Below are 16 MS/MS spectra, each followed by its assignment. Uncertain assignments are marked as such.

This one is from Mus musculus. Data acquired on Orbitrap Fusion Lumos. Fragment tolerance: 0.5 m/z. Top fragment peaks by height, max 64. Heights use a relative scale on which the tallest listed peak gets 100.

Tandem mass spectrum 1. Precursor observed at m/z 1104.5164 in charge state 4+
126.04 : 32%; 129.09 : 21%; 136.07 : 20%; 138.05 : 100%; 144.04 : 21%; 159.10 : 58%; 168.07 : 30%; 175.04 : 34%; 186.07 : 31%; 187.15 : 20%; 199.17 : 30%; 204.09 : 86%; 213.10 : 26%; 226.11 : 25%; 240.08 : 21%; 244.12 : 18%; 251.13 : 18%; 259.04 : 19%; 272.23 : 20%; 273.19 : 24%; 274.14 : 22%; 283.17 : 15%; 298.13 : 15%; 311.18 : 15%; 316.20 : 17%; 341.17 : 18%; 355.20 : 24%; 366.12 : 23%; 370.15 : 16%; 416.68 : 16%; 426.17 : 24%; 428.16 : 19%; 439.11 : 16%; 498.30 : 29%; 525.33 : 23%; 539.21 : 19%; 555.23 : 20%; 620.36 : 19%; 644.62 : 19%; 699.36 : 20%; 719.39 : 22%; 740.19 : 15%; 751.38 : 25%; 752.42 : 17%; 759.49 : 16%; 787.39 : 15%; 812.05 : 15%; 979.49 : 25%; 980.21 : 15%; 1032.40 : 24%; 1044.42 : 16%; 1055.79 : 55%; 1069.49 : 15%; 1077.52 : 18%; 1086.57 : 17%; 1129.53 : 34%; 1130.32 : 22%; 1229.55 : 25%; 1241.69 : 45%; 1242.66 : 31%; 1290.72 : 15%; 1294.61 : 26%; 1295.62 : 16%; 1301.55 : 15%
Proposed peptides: unidentified

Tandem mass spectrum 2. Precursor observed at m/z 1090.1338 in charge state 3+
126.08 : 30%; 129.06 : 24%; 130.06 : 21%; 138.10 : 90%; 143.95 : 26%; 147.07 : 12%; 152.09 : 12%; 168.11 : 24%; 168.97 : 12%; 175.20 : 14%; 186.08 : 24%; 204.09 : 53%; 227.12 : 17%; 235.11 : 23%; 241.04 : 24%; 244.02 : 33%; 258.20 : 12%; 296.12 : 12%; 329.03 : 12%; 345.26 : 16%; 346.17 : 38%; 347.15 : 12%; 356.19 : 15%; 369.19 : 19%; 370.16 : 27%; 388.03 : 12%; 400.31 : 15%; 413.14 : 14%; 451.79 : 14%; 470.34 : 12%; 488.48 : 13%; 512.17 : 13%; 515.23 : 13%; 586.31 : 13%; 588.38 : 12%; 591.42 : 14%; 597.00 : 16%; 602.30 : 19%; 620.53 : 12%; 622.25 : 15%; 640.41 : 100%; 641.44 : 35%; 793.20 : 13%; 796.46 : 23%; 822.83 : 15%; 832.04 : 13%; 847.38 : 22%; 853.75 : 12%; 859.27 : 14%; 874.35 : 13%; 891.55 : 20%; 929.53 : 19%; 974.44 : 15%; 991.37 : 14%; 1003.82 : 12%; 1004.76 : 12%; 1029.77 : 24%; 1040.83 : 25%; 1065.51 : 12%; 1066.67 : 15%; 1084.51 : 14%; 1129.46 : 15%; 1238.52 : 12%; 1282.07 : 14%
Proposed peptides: no confident match

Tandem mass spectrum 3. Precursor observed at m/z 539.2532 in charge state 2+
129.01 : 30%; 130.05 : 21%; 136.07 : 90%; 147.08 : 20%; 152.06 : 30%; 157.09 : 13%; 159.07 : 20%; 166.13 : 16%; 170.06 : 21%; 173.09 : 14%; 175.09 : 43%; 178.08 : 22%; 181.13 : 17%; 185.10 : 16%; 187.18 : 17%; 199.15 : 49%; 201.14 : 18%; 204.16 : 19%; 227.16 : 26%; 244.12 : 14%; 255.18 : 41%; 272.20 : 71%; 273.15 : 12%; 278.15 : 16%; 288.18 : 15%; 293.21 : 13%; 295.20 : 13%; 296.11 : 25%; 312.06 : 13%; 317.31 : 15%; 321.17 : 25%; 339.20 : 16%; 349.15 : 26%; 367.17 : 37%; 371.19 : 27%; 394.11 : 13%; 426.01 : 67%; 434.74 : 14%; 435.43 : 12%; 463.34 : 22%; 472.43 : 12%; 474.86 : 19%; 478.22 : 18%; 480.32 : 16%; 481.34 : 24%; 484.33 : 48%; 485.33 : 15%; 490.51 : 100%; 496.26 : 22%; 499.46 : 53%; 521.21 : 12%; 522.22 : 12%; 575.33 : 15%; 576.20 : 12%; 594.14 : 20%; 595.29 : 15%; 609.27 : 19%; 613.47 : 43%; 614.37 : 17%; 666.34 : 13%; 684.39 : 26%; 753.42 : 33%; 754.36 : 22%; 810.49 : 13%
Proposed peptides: no reliable match

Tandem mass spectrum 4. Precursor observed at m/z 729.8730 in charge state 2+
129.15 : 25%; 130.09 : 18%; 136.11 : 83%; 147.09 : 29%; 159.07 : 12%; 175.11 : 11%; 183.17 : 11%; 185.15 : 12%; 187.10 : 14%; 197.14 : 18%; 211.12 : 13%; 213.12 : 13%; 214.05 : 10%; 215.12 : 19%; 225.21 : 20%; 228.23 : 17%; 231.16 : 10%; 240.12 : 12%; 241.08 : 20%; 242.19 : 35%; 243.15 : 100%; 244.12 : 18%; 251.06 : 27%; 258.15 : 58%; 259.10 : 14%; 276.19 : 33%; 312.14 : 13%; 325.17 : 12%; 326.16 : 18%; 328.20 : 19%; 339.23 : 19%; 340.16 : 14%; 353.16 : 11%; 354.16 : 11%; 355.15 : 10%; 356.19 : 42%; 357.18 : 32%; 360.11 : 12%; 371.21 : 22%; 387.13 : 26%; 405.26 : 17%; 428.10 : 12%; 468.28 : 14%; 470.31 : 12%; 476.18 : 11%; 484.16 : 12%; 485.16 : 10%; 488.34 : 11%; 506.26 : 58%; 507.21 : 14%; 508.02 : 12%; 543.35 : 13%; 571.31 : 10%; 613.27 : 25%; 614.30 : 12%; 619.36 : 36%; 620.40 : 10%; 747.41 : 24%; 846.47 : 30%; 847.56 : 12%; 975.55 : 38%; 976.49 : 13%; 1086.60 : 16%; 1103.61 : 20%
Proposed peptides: none found

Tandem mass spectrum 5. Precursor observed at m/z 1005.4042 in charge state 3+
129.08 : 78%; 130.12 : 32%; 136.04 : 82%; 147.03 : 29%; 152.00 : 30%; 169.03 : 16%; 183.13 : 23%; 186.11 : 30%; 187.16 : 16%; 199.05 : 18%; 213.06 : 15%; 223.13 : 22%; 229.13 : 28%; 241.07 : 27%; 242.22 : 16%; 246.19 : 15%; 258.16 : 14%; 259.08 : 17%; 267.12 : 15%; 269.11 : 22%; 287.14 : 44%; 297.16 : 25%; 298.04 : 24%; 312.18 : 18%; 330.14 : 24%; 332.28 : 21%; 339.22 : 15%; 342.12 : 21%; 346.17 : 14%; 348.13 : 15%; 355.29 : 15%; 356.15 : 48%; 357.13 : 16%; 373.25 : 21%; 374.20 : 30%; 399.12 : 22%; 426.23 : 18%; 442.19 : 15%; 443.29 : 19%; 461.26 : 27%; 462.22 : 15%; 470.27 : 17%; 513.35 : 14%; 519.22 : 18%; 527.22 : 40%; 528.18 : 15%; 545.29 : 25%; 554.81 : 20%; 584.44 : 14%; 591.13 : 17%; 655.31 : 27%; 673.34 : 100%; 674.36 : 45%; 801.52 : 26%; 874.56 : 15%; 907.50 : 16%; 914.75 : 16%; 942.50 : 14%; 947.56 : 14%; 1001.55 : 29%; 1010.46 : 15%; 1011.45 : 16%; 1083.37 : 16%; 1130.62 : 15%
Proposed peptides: none found

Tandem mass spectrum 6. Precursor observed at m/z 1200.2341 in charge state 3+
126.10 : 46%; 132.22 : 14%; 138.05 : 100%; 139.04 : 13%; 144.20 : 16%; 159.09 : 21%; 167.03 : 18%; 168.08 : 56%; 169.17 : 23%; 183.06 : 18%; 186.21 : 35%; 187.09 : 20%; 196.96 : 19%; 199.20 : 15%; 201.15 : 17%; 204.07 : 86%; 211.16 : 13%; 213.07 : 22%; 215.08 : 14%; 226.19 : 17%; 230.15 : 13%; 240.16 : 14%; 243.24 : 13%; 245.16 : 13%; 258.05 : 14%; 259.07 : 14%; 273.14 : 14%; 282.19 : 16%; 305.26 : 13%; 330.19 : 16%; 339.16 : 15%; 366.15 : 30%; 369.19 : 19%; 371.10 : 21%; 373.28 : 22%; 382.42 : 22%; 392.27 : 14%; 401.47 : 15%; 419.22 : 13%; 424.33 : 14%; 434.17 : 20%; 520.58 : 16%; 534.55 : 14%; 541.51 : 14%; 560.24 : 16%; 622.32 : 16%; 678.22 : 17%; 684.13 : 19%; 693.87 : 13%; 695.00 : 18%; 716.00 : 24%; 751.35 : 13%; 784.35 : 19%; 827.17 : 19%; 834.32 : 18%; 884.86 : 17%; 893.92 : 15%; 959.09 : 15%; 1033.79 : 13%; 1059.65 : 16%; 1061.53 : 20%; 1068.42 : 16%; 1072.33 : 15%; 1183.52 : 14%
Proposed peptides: not identified

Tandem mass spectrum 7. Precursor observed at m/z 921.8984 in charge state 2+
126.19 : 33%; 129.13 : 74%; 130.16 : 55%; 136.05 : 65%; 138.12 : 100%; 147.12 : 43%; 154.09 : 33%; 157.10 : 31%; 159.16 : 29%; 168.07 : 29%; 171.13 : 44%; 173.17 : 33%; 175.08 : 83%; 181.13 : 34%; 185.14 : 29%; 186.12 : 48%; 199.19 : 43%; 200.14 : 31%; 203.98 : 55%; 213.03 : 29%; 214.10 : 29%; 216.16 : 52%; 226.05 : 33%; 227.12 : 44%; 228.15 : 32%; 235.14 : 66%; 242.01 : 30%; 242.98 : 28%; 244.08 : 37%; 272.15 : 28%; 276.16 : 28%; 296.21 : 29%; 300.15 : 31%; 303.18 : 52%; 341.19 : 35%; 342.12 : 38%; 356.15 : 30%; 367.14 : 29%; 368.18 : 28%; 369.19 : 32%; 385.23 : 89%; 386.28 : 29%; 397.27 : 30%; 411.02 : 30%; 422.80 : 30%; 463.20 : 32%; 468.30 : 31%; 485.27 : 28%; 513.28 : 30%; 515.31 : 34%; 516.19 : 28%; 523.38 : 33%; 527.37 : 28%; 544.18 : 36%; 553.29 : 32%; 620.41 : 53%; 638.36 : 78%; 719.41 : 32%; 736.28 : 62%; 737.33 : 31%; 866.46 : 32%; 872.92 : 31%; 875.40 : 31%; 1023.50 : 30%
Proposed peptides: no reliable match

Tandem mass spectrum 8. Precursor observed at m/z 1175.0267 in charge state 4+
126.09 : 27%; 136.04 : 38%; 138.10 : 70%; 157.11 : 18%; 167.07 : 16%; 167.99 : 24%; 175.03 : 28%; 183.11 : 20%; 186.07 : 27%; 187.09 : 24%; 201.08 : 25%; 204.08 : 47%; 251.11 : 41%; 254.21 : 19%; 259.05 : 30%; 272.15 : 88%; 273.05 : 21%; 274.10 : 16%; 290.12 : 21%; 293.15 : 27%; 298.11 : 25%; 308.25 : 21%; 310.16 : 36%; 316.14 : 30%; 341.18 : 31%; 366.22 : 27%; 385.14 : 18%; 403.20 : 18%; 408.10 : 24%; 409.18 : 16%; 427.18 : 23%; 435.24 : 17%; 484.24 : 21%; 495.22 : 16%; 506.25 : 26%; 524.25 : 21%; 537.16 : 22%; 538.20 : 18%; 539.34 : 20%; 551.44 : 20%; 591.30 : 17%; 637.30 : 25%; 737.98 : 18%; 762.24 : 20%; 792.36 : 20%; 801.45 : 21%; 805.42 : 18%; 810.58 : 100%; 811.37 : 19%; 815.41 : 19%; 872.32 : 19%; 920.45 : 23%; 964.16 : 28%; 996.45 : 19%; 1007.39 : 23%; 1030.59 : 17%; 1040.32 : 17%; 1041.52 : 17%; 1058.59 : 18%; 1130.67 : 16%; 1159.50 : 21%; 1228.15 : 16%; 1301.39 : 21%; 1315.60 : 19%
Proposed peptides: no confident match

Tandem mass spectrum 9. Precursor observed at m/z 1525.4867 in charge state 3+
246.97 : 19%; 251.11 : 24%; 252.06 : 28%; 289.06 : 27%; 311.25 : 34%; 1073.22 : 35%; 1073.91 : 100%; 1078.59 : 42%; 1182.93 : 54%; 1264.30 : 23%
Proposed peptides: unidentified

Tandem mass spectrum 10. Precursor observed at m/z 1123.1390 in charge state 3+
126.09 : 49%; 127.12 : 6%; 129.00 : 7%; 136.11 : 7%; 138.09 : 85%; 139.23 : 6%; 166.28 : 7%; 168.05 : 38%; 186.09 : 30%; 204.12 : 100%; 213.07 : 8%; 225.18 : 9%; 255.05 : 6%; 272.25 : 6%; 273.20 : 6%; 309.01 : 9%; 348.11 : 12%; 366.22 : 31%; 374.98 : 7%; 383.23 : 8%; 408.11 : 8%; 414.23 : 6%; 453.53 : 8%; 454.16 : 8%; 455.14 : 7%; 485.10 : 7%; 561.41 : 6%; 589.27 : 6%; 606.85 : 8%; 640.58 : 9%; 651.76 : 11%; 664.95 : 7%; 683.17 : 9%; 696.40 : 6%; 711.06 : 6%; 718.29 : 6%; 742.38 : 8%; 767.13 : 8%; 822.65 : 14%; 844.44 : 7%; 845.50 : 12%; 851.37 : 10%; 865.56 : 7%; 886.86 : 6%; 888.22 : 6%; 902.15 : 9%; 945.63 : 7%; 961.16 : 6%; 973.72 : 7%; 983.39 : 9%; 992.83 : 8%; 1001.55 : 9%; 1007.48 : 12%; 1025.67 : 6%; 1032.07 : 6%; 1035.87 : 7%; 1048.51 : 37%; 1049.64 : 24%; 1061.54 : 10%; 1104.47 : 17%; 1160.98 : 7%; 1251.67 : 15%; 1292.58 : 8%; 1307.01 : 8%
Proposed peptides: no confident match

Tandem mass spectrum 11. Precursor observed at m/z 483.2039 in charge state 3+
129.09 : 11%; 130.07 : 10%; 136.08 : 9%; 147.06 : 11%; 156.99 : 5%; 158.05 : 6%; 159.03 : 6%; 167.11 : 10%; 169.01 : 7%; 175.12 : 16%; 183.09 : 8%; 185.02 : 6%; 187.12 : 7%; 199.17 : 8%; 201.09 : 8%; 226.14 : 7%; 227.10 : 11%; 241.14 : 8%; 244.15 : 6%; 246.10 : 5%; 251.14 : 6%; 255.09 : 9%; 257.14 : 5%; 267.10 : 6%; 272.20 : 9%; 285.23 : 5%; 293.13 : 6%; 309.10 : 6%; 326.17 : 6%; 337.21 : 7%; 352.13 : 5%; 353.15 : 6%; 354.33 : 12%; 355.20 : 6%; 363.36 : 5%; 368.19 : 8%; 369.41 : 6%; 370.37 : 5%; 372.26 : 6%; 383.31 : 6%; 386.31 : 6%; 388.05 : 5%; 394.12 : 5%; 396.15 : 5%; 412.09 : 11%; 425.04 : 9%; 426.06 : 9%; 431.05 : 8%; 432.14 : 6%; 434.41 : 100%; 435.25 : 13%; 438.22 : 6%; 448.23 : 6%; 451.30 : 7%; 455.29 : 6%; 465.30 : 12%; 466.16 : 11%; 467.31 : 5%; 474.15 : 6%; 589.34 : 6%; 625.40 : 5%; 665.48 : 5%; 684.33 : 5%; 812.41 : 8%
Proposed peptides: unidentified

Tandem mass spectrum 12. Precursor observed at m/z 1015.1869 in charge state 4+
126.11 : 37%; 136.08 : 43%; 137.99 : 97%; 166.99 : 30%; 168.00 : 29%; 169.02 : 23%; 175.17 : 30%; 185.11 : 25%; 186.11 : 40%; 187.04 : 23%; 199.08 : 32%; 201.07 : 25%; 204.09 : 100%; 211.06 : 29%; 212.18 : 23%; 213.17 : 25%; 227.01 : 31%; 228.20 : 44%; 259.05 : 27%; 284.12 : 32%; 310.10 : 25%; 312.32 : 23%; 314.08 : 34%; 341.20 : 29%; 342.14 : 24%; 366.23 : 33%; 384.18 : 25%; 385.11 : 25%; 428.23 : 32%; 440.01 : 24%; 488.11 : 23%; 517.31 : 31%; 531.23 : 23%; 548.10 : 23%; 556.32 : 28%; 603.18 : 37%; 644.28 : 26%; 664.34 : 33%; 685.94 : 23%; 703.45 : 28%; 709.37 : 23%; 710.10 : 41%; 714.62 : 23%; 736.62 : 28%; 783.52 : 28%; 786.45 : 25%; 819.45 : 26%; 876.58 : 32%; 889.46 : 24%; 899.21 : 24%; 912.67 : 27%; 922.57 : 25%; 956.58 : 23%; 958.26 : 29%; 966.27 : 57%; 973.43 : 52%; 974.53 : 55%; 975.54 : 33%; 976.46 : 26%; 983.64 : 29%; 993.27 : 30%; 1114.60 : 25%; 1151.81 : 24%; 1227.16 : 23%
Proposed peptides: none found

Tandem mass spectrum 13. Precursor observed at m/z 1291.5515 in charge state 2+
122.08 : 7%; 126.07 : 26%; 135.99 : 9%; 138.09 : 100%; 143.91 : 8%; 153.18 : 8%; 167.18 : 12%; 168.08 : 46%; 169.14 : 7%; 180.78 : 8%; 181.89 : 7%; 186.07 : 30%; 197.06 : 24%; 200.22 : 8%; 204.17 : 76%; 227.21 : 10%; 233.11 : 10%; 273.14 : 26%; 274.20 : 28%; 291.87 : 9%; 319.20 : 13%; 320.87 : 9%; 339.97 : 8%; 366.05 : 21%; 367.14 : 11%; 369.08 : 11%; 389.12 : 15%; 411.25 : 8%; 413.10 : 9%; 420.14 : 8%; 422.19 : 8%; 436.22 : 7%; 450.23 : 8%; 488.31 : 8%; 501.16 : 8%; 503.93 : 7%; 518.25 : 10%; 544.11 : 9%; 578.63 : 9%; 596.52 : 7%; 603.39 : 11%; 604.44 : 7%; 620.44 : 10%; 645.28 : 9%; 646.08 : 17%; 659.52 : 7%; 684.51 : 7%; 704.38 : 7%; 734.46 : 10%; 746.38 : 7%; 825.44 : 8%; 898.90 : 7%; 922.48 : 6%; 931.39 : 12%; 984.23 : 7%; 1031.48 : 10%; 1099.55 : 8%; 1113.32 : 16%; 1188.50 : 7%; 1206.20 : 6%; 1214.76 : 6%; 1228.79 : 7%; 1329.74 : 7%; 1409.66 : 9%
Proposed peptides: no confident match

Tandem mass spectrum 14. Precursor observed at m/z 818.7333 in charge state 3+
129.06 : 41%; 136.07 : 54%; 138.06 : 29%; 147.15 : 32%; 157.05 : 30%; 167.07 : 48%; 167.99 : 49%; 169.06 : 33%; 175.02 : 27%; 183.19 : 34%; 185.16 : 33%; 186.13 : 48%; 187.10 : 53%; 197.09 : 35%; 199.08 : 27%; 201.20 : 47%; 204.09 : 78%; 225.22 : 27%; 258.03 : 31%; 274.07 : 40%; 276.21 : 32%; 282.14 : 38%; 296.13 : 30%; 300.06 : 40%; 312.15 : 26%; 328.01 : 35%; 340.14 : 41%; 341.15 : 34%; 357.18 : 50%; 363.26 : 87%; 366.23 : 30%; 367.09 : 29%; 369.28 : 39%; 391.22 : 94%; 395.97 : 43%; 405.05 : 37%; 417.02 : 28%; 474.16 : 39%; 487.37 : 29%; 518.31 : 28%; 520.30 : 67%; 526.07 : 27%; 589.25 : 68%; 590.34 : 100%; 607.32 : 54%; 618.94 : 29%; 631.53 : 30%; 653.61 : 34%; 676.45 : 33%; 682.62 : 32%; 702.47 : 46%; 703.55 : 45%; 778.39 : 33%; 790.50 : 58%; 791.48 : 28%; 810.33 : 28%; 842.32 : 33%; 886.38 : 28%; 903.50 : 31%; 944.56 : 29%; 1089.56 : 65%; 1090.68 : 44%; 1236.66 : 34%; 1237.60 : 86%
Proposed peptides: unassigned

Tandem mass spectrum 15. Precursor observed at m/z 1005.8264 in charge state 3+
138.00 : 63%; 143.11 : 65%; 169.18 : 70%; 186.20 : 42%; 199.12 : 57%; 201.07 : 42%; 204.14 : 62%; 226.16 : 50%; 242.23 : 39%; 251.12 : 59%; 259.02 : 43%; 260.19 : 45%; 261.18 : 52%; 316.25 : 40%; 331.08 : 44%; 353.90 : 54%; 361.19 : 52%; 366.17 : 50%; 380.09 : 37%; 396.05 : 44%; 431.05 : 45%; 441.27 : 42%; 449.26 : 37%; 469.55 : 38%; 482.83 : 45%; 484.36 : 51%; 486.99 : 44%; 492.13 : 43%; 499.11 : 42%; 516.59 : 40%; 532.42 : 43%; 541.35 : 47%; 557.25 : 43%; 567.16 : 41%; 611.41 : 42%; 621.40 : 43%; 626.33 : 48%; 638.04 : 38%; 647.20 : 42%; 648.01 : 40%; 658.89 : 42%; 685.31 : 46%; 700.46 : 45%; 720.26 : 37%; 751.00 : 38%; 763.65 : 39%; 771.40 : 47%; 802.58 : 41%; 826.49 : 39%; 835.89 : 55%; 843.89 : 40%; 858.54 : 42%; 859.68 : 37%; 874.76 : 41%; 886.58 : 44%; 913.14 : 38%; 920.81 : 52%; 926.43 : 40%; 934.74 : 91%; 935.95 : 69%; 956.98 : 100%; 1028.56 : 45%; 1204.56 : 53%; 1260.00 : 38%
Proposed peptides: no peptide assigned

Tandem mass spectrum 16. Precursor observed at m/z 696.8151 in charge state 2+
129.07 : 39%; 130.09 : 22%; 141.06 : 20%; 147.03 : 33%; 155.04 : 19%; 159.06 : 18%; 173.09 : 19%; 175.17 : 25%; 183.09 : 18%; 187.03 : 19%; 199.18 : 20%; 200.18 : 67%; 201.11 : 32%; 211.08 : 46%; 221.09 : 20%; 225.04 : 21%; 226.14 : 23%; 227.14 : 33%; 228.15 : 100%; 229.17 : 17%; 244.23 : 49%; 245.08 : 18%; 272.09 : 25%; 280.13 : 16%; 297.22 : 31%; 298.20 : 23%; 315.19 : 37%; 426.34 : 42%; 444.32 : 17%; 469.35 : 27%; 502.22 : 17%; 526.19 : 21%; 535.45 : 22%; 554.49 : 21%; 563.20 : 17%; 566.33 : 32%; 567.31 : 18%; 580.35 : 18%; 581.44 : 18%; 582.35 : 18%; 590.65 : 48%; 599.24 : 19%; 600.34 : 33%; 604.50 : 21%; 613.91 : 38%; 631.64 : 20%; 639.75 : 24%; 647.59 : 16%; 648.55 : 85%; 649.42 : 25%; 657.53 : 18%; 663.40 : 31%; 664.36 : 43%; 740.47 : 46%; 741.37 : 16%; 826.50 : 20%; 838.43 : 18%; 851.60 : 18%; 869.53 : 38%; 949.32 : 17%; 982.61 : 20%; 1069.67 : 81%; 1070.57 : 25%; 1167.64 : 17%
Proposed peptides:
1) NLSM[Oxidation]TS[Phospho]PPPGPAK (0.45)
2) NLS[Phospho]M[Oxidation]TSPPPGPAK (0.45)
3) NLSM[Oxidation]T[Phospho]SPPPGPAK (0.05)
The site of the modification is ambiguous.
Fragment matches for the first candidate:
129.07 y1-H2O
147.03 y1
200.18 a2
211.08 b2-NH3
228.15 b2
297.22 y3-H2O or b3-H2O
315.19 y3 or b3
469.35 y5
563.20 b5
566.33 y6
639.75 y12^2+
663.40 y7